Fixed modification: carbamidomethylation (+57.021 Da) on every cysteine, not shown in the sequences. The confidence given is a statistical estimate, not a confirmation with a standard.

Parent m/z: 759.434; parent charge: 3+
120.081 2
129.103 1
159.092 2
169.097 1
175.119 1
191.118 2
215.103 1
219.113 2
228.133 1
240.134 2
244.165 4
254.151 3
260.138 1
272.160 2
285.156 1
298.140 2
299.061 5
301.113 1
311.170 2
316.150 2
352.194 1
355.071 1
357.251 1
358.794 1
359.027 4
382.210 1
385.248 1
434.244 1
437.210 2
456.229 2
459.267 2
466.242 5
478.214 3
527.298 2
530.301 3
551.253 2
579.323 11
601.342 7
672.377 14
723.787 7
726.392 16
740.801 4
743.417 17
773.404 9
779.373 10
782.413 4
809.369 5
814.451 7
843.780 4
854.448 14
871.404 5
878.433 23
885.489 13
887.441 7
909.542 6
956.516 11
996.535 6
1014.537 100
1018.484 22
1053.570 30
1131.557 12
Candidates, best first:
#1 VKSPPPLPPAPAAPAAAAAAAAAAAR: strong, 90%
Modified residues: none
Formula: C103H170N30O28
Calculated monoisotopic mass: 2275.2801 Da
Explained intensity: 30%
Bonds covered: 10 of 25
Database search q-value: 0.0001
Source protein: Uncharacterized protein (CHLRE_06g261750v5, A0A2K3DMS8)
Residues: 384-409
Organism: Chlamydomonas reinhardtii
Peak annotations: y1 175.119 | internal APA 240.134 | internal AAAA 285.156 | internal APAA 311.170 | internal PAAAA 382.210 | y5 459.267 | y13²⁺ 527.298 | y6 530.301 | y7 601.342 | y8 672.377 | y9-NH3 726.392 | y9 743.417 | y10 814.451 | y11 885.489 | y12 956.516 | y13 1053.570

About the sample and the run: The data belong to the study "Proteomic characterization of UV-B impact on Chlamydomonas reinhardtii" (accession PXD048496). The sample under study is from Chlamydomonas reinhardtii. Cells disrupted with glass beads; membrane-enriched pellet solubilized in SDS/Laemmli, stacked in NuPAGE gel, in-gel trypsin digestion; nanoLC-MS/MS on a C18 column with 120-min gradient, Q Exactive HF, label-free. The sample: material: cells, membrane-enriched pellet; treatment: control (UV-B blocked); time: 16 h; medium: High Salt Medium. Peptides were produced with trypsin as the protease. Source instrument: Q Exactive HF.